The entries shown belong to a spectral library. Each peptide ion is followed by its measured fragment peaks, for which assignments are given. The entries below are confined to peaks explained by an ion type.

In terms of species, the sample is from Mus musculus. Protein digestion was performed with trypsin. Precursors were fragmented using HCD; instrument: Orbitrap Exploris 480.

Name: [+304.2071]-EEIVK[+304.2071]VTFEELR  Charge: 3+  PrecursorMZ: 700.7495
102.056 167 imm(E)
112.088 160 imm(R-NH3)
120.081 480 imm(F)
158.093 162 y1-NH3
175.120 999 y1
271.177 150 y2-NH3
288.204 803 y2
305.215 384 cleaved tag
417.247 248 y3
434.258 333 b1
563.302 382 b2
604.384 219 b5^2
653.916 133 b6^2
676.387 394 b3
693.359 156 y5
769.462 153 y10^2
775.456 318 b4
794.407 233 y6
833.992 108 y11^2
842.496 128 b9^2
893.477 212 y7
907.019 123 b10^2
1325.777 103 y8
1424.845 117 y9
Confidence: 99%

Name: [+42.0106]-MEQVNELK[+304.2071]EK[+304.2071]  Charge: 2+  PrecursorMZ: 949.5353
101.072 311 imm(Q)
102.056 390 imm(E)
146.064 338 a1
174.059 903 b1
303.101 929 b2
305.215 768 cleaved tag
343.162 120 int. VNE
357.178 113 int. EQV
431.160 887 b3
451.321 999 y1
530.229 634 b4
562.354 227 y2-H2O
580.365 777 y2
627.902 118 y5^2
675.439 102 int. ELK[+304.2071]
684.923 229 y6^2
734.458 125 y7^2
773.316 388 b6
789.482 132 y8-H2O^2
941.026 103 precursor-NH3^2
1012.668 388 y3
1125.752 194 y4
1254.796 103 y5
1318.704 208 b8
1368.838 223 y6
1447.746 126 b9
Confidence: 99%

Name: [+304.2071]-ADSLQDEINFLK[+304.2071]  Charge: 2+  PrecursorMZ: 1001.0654
101.072 46 imm(Q)
120.081 115 imm(F)
228.135 43 int. IN
244.093 68 int. QD
245.078 73 int. DE
305.215 355 cleaved tag
348.257 92 a1
357.178 43 int. LQD
373.137 45 int. QDE
376.252 288 b1
451.321 999 y1
491.280 707 b2
550.319 44 a3
560.303 56 b3-H2O
564.407 487 y2
578.313 458 b3
663.404 206 a4
673.388 60 b4-H2O
691.398 430 b4
711.476 326 y3
791.464 117 a5
808.496 42 y4-NH3
819.458 299 b5
825.520 430 y4
934.485 762 b6
938.604 174 y5
992.555 55 precursor-NH3^2
1035.532 126 a7
1049.637 70 y6-H2O
1063.528 731 b7
1067.648 184 y6
1148.619 77 a8
1176.613 296 b8
1182.673 107 y7
1262.665 46 a9
1290.654 316 b9
1293.707 48 y8-NH3
1310.737 58 y8
1409.730 61 a10
1437.723 181 b10
1510.849 78 y10
1550.809 116 b11
Confidence: 99%

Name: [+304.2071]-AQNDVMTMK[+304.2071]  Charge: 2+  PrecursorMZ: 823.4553
305.215 352 cleaved tag
329.146 39 int. NDV
348.257 165 a1
358.137 72 int. QND
376.252 464 b1
451.322 631 y1
457.206 42 int. QNDV
476.317 44 a2
504.312 200 b2
582.364 263 y2
618.357 139 b3
683.412 383 y3
716.357 49 b4-NH3
733.384 999 b4
814.453 359 y4
814.941 65 precursor-NH3^2
832.453 470 b5
913.522 200 y5
935.499 46 a6
963.494 314 b6
1028.550 83 y6
1046.531 121 b7-H2O
1064.543 182 b7
1142.592 79 y7
1177.571 47 b8-H2O
1195.583 63 b8
1270.651 51 y8
Confidence: 99%

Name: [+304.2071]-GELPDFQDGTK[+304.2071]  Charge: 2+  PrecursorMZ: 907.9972
120.081 28 imm(F)
213.088 45 int. PD
305.215 151 cleaved tag
360.157 31 int. PDF
362.236 184 b1
391.163 28 int. DFQ
451.321 355 y1
463.285 204 a2
488.217 38 int. PDFQ
491.280 999 b2
552.371 127 y2
576.370 307 a3
603.244 122 int. PDFQD
604.365 672 b3
609.392 663 y3
724.419 187 y4
816.446 357 b5
835.455 35 y5-NH3
852.477 47 y5
963.514 84 b6
999.548 259 y6
1091.573 53 b7
1193.616 30 y8-H2O
1206.600 266 b8
1211.627 298 y8
1263.618 27 b9
1324.705 37 y9
1364.666 43 b10
Confidence: 99%

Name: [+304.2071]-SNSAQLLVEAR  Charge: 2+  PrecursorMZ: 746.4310
112.088 90 imm(R-NH3)
158.093 167 y1-NH3
175.120 999 y1
246.157 947 y2
305.216 250 cleaved tag
392.248 189 b1
474.269 95 y4
587.354 71 y5
593.324 247 b3
664.359 126 b4
700.440 79 y6
737.919 56 precursor-NH3^2
792.421 660 b5
899.536 187 y8
905.505 382 b6
986.568 203 y9
1018.590 232 b7
1083.583 78 y10-NH3
1100.609 85 y10
1117.662 57 b8
Confidence: 99%